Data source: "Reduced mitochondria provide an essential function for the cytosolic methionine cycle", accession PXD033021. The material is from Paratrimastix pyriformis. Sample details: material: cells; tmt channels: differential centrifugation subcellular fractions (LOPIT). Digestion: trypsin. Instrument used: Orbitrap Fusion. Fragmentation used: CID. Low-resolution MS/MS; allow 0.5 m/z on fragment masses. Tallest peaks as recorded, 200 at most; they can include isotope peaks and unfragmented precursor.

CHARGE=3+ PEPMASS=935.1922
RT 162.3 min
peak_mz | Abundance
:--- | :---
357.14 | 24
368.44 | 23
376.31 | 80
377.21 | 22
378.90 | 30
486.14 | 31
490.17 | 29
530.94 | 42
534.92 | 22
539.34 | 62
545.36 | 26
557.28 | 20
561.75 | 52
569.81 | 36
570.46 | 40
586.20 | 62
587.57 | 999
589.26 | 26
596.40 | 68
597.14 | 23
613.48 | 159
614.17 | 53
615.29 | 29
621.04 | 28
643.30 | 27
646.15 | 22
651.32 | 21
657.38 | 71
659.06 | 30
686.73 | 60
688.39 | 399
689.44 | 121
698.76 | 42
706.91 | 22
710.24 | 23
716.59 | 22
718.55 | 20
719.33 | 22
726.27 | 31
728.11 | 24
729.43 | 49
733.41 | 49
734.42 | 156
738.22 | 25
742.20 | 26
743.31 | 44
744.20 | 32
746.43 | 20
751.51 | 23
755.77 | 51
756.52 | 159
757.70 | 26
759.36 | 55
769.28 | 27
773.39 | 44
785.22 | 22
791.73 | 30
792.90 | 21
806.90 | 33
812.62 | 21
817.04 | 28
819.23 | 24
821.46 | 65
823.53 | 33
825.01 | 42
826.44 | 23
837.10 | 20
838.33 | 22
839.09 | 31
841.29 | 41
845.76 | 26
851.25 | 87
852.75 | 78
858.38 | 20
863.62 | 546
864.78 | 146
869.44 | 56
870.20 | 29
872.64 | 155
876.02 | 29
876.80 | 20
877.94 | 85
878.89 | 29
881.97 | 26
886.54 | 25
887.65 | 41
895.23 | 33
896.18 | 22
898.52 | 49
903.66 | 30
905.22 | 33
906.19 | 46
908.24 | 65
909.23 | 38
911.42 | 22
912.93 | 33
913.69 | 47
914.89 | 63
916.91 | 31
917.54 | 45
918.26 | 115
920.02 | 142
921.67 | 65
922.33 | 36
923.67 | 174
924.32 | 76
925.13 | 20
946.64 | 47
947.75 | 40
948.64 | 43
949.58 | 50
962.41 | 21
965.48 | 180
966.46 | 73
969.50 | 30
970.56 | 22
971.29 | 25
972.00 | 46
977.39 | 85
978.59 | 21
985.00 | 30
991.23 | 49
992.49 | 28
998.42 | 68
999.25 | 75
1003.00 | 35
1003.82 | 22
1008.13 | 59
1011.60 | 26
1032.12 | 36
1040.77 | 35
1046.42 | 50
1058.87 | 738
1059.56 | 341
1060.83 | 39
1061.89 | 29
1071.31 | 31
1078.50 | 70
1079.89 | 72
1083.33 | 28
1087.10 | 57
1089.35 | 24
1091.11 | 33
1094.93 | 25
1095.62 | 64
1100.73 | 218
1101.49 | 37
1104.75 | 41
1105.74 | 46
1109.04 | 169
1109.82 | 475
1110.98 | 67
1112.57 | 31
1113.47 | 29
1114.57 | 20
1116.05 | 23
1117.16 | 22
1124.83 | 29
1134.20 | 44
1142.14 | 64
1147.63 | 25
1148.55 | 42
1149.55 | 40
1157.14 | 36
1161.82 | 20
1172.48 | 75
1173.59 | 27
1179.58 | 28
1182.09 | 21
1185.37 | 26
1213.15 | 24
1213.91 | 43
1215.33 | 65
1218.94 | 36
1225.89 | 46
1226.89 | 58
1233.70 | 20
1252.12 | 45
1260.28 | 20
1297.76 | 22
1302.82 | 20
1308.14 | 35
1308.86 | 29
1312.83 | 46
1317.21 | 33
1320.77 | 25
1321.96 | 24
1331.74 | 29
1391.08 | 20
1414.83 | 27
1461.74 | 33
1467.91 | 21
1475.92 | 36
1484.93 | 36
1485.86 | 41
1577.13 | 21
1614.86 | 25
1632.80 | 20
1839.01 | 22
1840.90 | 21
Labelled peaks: 376.31 y1, 377.21 y1 isotope, 587.57 y3, 613.48 b10^2, 657.38 b5, 688.39 y4, 689.44 y4 isotope, 756.52 b6, 757.70 b6 isotope, 851.25 y5, 863.62 b15^2, 869.44 b7, 920.02 b16^2, 965.48 y6, 966.46 y6 isotope, 977.39 b17^2, 1058.87 b18^2, 1109.04 b19^2, 1109.82 y18^2, 1112.57 b9, 1839.01 b16
Sequences that fit:
1. [TMT6plex]-DAGLAVLENLSTAQLLNYTPNK[TMT6plex]: almost certain
Mods: a TMT 6/10/11-plex tag on the N-terminus and a TMT 6/10/11-plex tag on K22
Precursor error: +0.5 ppm
Share of listed intensity explained: 38%
Bonds covered: 12 of 21
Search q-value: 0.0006
Source protein: Root hair defective 3 GTP-binding protein (RHD3) (PAPYR_8144, A0ABQ8UCS2)
Position in protein: 159-180
Organism: Paratrimastix pyriformis
Residues whose order the peaks leave open: D1-L4, E8-N9, S11-L15, P20-N21